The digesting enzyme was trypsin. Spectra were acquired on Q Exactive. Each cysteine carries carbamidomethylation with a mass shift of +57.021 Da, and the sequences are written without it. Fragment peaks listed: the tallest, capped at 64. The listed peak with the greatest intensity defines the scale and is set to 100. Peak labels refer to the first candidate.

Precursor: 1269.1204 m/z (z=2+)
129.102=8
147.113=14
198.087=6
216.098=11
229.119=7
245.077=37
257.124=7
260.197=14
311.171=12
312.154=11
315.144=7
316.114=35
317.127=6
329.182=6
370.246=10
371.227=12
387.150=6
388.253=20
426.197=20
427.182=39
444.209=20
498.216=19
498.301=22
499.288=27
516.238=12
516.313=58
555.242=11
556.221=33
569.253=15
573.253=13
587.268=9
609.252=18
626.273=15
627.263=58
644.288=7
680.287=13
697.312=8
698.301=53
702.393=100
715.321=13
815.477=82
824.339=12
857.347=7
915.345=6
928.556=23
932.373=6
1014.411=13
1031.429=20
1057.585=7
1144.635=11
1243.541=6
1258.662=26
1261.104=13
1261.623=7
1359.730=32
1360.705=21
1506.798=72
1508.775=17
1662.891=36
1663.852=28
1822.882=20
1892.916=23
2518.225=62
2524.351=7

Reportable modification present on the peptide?
Negative.

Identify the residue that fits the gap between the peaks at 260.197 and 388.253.
Here the gap is 128.056, a match for glutamine (Q) with its residue mass of 128.059.

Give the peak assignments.
y1 +K at 147.113; y2 +I at 260.197; y3 +Q at 388.253; y4 +Q at 516.313; y5 +W at 702.393; y6 +L at 815.477; y7 +I at 928.556; y8 +E at 1057.585; y9 +S at 1144.635; y10 +N at 1258.662; y11 +T at 1359.730; y12 +F at 1506.798; y14 +GV at 1662.891; y15 +C at 1822.882; b2 +QS at 216.098; b3 +L at 329.182; b4 +D at 444.209; b5 +E at 573.253; b6 +A at 644.288; b7 +A at 715.321; b9 +CG at 932.373; b10 +V at 1031.429; y1-H2O at 129.102; y3-H2O at 370.246; y3-NH3 at 371.227; y4-H2O at 498.301; y4-NH3 at 499.288; b2-H2O at 198.087; b3-H2O at 311.171; b3-NH3 at 312.154; b4-H2O at 426.197; b4-NH3 at 427.182; b5-H2O at 555.242; b5-NH3 at 556.221; b6-H2O at 626.273; b6-NH3 at 627.263; b7-H2O at 697.312; b7-NH3 at 698.301; b8-H2O at 857.347; b9-NH3 at 915.345; b10-NH3 at 1014.411; internal LD at 229.119; internal DE at 245.077; internal QQ at 257.124; internal WQ at 315.144; internal DEA at 316.114; internal CGV at 317.127; internal DEAA at 387.150

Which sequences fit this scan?
QSLDEAACGVFTNSEILWQQIK 99%

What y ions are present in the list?
y1, y2, y3, y4, y5, y6, y7, y8, y9, y10, y11, y12, y14 and y15.

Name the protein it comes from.
Cytosol aminopeptidase (S-Lap1, Q9VSM6), residues 427 to 448.

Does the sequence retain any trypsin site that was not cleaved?
There are none.

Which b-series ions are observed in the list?
b2, b3, b4, b5, b6, b7, b9 and b10.